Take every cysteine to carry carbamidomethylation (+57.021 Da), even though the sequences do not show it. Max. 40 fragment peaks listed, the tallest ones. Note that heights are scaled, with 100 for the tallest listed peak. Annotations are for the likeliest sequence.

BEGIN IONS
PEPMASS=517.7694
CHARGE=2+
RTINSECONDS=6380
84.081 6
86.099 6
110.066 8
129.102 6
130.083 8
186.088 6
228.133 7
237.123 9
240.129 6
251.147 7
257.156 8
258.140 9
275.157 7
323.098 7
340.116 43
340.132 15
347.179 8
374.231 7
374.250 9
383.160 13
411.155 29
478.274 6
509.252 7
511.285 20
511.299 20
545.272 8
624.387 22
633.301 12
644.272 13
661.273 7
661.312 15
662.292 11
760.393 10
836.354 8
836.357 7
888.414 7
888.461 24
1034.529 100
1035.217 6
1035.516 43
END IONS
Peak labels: 511.299 (y4), 624.387 (y5 +L), 411.155 (b4), 661.312 (b6 +LH), 129.102 (y1-H2O), 258.140 (y2-NH3), 323.098 (b3-NH3), 644.272 (b6-NH3), 509.252 (prec-NH3++), 478.274 (internal LHVQ), 84.081 (immonium K-NH3), 86.099 (immonium L/I)
Proposed peptide: (pyro)-QNNALHVQK, 90%
Modified residues: cyclisation to pyroglutamate on the N-terminus; Elemental formula: C44H71N15O14; Theoretical neutral mass: 1033.5305 Da; Matched intensity: 26%; Bond coverage: 3 of 8; Protein match: Protein-L-isoaspartate O-methyltransferase (pcm, A0AAE7DVS3); Observed mass: 1033.524 Da

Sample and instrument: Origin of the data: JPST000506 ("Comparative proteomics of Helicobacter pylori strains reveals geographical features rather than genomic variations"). The sample: organism: Helicobacter pylori. The proteins had been digested by trypsin.